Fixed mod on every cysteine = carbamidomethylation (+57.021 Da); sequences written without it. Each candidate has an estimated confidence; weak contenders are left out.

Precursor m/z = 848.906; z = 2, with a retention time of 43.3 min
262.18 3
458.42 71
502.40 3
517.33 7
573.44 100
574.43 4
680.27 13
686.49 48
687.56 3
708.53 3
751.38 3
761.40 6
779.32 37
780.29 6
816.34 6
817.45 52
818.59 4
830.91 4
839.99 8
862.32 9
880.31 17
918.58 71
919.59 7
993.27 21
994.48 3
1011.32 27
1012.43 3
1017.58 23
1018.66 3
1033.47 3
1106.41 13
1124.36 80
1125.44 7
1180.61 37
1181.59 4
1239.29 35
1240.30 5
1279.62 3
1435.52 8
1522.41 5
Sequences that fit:
  AADCVYVTMIDPVSR (0.99)
Formula: C72H117N19O24S2
Intensity explained: 96%
Bonds covered: 9 of 14
Protein: Universal stress related protein (RL1868, Q1MI48)
Residues: 178-192
Taxon: Rhizobium johnstonii
Order not fixed by the main ion series: A1-C4, P12-V13, S14-R15
Assigned peaks: 262.18 -> y2, 458.42 -> y4, 573.44 -> y5, 686.49 -> y6, 817.45 -> y7, 918.58 -> y8, 1017.58 -> y9, 1180.61 -> y10, 1279.62 -> y11, 517.33 -> b5, 680.27 -> b6, 779.32 -> b7, 880.31 -> b8, 1011.32 -> b9, 1124.36 -> b10, 1239.29 -> b11, 1435.52 -> b13, 761.40 -> b7-H2O, 862.32 -> b8-H2O, 993.27 -> b9-H2O, 1106.41 -> b10-H2O, 751.38 -> a7, 839.99 -> precursor-H2O²⁺, 574.43 -> y5+i, 687.56 -> y6+i, 780.29 -> b7+i, 818.59 -> y7+i, 919.59 -> y8+i, 1012.43 -> b9+i, 1018.66 -> y9+i, 1125.44 -> b10+i, 1181.59 -> y10+i, 1240.30 -> b11+i

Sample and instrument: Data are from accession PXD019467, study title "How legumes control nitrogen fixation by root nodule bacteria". Organism: Rhizobium johnstonii 3841. Digestion was done with trypsin. Tandem mass spectra were obtained on LTQ Orbitrap by means of CID fragmentation. Fragments were measured at unit resolution, so match them within 0.5 m/z.